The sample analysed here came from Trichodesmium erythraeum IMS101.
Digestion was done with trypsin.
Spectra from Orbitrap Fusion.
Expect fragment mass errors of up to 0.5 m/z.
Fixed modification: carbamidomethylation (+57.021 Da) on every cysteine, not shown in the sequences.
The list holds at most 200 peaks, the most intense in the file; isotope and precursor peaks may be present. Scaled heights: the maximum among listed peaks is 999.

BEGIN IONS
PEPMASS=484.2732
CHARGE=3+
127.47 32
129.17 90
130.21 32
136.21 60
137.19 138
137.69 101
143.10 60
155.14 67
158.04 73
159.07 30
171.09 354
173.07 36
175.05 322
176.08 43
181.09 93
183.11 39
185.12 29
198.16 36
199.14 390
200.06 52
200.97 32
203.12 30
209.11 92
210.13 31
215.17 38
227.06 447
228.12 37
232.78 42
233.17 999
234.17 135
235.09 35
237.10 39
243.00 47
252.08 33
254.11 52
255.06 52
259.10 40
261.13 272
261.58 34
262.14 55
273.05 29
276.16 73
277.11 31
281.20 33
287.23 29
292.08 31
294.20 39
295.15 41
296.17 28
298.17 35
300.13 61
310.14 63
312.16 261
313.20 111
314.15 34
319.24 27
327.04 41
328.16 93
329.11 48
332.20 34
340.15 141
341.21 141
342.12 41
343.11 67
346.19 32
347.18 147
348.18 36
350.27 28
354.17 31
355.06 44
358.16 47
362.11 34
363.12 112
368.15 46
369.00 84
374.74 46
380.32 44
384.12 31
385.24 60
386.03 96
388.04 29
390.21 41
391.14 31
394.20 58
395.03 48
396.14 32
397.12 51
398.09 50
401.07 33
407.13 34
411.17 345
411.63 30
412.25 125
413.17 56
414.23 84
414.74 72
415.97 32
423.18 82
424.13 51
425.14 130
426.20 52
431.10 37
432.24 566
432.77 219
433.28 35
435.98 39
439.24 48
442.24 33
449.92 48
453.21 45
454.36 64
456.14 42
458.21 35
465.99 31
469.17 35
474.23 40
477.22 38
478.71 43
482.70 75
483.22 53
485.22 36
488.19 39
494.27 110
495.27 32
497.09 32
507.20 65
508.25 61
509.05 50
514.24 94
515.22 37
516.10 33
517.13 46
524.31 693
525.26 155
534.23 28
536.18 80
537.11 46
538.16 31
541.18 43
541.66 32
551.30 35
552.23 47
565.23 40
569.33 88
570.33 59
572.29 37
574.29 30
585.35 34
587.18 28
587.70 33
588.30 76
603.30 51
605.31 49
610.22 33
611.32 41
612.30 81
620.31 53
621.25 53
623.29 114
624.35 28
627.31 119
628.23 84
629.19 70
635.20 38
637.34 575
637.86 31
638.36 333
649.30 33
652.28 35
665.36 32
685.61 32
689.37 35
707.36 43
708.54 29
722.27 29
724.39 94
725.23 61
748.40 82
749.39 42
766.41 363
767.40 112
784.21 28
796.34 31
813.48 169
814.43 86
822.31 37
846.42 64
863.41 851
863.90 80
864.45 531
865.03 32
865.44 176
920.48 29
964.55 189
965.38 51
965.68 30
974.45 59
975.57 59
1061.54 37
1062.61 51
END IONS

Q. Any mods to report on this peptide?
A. Negative.

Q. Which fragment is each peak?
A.
y1	175.05
a2	233.17
b2	261.13
y2	312.16
b3	390.21
y3	411.17
y7-H2O^2+	423.18
y7^2+	432.24
y4	524.31
y4 13C	525.26
b5	588.30
y5	637.34
y6-H2O	748.40
y6	766.41
y6 13C	767.40
y7	863.41
y8	964.55
y8 13C	965.38
y9	1061.54

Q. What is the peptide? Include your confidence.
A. FLEPTPEILVHR (confident, 99%)

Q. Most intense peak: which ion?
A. m/z 233.17, ion a2, the first 2 residues (FL), charge 1+, minus CO.

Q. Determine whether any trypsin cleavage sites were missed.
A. No site was missed.

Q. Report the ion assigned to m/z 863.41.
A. The peak at m/z 863.41 is the ion y7, which here means the last 7 residues (PEILVHR), charge 1+.

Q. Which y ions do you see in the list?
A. y1, y2, y3, y4, y5, y6, y7, y8 and y9.